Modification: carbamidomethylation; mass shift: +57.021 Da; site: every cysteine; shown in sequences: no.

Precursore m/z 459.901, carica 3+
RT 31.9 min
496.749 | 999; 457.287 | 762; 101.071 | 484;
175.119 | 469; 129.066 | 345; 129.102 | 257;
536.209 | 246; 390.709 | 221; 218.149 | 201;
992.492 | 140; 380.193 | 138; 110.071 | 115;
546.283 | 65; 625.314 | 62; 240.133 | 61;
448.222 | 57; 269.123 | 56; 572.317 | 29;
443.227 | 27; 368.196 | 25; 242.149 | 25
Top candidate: GAGTVPDAHDPGKR, near certain, 99%
Molecular formula: C57H92N20O20
Intensity explained: 85%
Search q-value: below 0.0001
Protein: Catalase-peroxidase (katG, Q88GQ0)
Position in protein: 375-388
Precursor neutral mass: 1376.681 Da
Peak assignments:
a2 101.071
H immonium 110.071
b2 129.066
y1 175.119
b4-H2O 269.123
b5-H2O 368.196
y7++ 390.709
y8++ 448.222
y4 457.287
y9++ 496.749
internal PDAHD 536.209
y10++ 546.283
y5 572.317
y12++ 625.314
y9 992.492

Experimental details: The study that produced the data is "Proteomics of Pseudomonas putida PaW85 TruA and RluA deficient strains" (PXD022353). Taxonomy: Pseudomonas putida KT2440. Conditions of this sample: strain: PaW85 (KT2440 isogenic); material: whole cells; genotype: wild type; medium: M9 glucose + casamino acids; time: mid-log phase. Protease for the digest: trypsin. The measurements were made on LTQ Orbitrap XL.